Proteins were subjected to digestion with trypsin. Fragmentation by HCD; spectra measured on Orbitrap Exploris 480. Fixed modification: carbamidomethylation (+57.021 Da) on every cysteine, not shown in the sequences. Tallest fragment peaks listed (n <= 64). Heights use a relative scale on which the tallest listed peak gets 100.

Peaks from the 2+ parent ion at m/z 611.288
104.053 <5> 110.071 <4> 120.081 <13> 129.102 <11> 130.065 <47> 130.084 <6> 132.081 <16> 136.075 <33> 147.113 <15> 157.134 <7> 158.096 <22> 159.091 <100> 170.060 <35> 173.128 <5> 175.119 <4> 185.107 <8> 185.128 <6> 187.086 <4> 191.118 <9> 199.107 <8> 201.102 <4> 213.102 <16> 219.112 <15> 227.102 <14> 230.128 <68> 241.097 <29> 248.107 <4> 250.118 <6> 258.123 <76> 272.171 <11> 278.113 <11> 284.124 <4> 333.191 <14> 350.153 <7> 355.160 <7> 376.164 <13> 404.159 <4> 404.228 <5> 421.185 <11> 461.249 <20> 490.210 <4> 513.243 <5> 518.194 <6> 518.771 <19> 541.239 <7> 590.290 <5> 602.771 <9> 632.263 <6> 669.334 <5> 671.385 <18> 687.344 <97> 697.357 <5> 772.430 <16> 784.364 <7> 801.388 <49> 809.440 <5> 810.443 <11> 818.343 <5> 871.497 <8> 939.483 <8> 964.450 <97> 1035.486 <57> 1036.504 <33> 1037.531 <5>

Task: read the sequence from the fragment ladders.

The uncharged mass of the precursor at m/z 611.288 (2+) is 1220.561 Da.

In the y series, reading runs from the C-terminus and begins at water plus a proton (19.018):
y1 147.113: +128.095 = K
y2 333.191: +186.078 = W
y3 404.228: +71.037 = A
y4 461.249: +57.021 = G
y5 590.290: +129.041 = E
y6 687.344: +97.054 = P
y7 801.388: +114.044 = N
y8 964.450: +163.062 = Y
y9 1035.486: +71.036 = A
The gap from the last y ion to the whole peptide (MH+) is 186.08, which corresponds to W

Starting from a proton (1.007), the b series reads from the N-terminus:
b2 258.123: +257.116 = possibly A + W, or E + Q (order not shown)
b3 421.185: +163.062 = Y
b ion 818.343: +397.158 = a stretch of undetermined residues
From the final b ion to the full peptide (MH+, water subtracted): 385.22 = a stretch of undetermined residues

The spectrum matches WAYNPEGAWK, whose calculated mass is 1220.561 Da.

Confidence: 99%
Ion assignments:
147.113: y1+ +K
333.191: y2+ +W
404.228: y3+ +A
461.249: y4+ +G
590.290: y5+ +E
687.344: y6+ +P
801.388: y7+ +N
964.450: y8+ +Y
1035.486: y9+ +A
258.123: b2+ +WA
421.185: b3+ +Y
818.343: b7+
129.102: y1-H2O+
130.084: y1-NH3+
669.334: y6-H2O+
784.364: y7-NH3+
230.128: a2+
602.771: prec-NH3++
199.107: internal-PE-CO
227.102: internal-PE
250.118: internal-YN-CO
278.113: internal-YN
284.124: internal-PEG
355.160: internal-PEGA
541.239: internal-PEGAW
136.075: Y immonium
159.091: W immonium